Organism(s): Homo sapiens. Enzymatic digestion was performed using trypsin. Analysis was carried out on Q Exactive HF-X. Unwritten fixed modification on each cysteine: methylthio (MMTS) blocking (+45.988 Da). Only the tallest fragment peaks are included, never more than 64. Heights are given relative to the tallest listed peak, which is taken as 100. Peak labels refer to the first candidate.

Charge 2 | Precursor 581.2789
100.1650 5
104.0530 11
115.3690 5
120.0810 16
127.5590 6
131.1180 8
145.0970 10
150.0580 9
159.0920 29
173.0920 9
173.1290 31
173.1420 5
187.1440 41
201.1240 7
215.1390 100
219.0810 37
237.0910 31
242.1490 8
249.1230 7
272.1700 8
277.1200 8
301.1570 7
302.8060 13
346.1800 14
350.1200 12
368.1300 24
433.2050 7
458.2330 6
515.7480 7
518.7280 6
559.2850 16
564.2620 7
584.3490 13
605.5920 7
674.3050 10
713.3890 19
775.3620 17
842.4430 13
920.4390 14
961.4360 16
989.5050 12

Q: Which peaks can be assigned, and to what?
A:
m/z 458.2330: y4
m/z 559.2850: y5 +T
m/z 674.3050: y6 +D
m/z 775.3620: y7 +T
m/z 961.4360: y8 +W
m/z 201.1240: b2 +SI
m/z 173.1290: a2
m/z 159.0920: imm. W

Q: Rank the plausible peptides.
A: {"SIWTDTPADR": "very high"}

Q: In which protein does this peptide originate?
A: GPALPP motifs-containing protein 1 (GPALPP1, Q8IXQ4), residues 221 to 230.

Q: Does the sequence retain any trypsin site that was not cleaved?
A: Missed cleavages: none.